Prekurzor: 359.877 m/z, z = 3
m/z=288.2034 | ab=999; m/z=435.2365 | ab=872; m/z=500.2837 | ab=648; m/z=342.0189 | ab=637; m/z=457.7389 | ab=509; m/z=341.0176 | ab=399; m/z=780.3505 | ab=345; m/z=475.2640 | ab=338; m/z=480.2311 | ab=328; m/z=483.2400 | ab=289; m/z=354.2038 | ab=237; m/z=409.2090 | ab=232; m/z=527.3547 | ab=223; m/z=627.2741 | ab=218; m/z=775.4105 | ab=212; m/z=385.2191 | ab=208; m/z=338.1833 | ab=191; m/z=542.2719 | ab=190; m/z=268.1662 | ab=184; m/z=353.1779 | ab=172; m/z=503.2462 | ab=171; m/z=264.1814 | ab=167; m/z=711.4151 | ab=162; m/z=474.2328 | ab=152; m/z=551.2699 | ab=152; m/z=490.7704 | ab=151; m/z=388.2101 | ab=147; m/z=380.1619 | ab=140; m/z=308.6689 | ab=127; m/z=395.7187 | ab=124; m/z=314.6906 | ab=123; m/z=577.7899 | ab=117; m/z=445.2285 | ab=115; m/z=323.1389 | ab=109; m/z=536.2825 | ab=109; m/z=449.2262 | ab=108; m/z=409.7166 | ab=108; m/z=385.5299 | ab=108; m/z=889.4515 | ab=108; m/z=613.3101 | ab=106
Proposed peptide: ERGHAPGILK
Confidence in the match: 0.90
Not ruled out: none
Modified residues: none
Elemental formula: C47H80N16O13
Calculated mass: 1076.6091 Da
Intensity explained: 14%
Protein match: Tryptophan--tRNA ligase (trpS, Q1D5P9)
Protein positions: 177-186
Organism: Myxococcus xanthus
Order not fixed by the main ion series: E1-H4, P6-G7, L9-K10
Annotation: {"527.3547": "y5", "264.1814": "y5^2", "480.2311": "b4", "551.2699": "b5", "353.1779": "b7^2", "409.7166": "b8^2", "354.2038": "precursor-17^3"}

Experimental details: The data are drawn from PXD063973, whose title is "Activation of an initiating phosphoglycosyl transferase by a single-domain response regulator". Material from Myxococcus xanthus DK 1622 was analysed. Experimental condition: strain: DK1622 background; material: cells. The digestion used trypsin. Setup: Orbitrap Exploris 480, HCD.